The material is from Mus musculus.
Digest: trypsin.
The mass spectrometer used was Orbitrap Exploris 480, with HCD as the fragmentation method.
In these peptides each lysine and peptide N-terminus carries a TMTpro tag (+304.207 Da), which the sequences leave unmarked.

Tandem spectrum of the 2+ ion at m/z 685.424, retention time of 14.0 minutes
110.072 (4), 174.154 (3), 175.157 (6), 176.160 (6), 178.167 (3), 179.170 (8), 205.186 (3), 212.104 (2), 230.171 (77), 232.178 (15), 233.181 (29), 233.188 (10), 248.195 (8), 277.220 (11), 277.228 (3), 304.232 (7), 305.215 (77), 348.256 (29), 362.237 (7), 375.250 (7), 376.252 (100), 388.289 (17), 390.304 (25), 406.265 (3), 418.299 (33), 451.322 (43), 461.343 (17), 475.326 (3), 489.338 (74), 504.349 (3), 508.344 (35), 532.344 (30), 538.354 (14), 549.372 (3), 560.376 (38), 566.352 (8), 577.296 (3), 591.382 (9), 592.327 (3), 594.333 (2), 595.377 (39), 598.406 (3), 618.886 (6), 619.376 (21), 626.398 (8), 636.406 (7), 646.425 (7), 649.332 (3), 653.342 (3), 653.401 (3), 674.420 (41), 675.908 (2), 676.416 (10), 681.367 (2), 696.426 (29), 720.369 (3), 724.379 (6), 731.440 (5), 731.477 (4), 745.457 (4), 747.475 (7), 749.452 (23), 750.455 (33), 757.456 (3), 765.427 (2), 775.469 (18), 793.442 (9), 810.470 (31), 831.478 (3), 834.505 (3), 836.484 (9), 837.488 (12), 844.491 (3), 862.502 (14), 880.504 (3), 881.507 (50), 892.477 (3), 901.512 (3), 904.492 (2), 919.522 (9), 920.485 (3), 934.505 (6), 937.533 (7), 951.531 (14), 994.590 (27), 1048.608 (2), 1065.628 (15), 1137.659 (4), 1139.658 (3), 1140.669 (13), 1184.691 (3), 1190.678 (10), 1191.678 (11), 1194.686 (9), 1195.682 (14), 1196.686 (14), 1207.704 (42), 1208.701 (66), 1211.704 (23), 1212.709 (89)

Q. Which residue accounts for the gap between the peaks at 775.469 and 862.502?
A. For a gap of 87.033, the match is serine (S), with residue mass 87.032.

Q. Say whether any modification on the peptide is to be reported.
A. The answer is no.

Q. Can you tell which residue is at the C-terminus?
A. Residue: lysine (K).

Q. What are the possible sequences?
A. AIANTSGK
Est. probability: 99%

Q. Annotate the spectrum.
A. 451.322 = y1, 508.344 = y2, 595.377 = y3, 696.426 = y4, 810.470 = y5, 881.507 = y6, 994.590 = y7, 376.252 = b1, 489.338 = b2, 560.376 = b3, 674.420 = b4, 775.469 = b5, 862.502 = b6, 919.522 = b7, 793.442 = y5-NH3, 757.456 = b5-H2O, 844.491 = b6-H2O, 901.512 = b7-H2O, 348.256 = a1, 461.343 = a2, 646.425 = a4, 747.475 = a5, 834.505 = a6, 676.416 = precursor-H2O 2+, 305.215 = cleaved tag

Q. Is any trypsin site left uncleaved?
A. None present.

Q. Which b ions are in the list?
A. b1, b2, b3, b4, b5, b6 and b7.

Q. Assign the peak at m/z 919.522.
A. That's b7 at m/z 919.522, in other words the first 7 residues (AIANTSG), charge 1+.

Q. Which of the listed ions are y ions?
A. y1, y2, y3, y4, y5, y6 and y7.